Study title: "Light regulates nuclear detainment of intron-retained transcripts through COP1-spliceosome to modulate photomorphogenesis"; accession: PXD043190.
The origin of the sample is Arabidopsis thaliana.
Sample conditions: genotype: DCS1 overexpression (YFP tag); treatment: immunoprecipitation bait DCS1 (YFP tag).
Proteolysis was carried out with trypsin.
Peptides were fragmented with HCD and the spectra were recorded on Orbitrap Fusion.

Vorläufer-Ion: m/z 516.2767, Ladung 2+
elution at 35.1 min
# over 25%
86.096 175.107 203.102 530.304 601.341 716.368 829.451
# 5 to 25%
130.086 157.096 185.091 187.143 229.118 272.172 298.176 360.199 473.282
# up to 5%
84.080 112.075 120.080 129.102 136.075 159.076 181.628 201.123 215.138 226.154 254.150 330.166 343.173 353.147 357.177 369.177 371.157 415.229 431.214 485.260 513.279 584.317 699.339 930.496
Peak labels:
360.20	y3 +GQR
473.28	y4 +L
530.30	y5 +G
601.34	y6 +A
716.37	y7 +D
829.45	y8 +I
415.23	y8++
930.50	y9 +T
203.10	b2 +TT
431.21	b4 +ID
343.17	y3-NH3
513.28	y5-NH3
584.32	y6-NH3
699.34	y7-NH3
185.09	b2-H2O
298.18	b3-H2O
175.11	a2
187.14	int. TI-CO
201.12	int. ID-CO
215.14	int. TI
229.12	int. ID
330.17	int. TID
357.18	int. IDAG
86.10	L/I immonium
Candidate: TTIDAGLGQR
Match confidence: very high, 99%
Alternatives: none close
Calculated mass: 1030.5407 Da; Mass error: -1.8 ppm; Bonds covered: 7 of 9; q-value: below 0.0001; Precursor neutral mass: 1030.539 Da; Residues the ladder does not order: G8-R10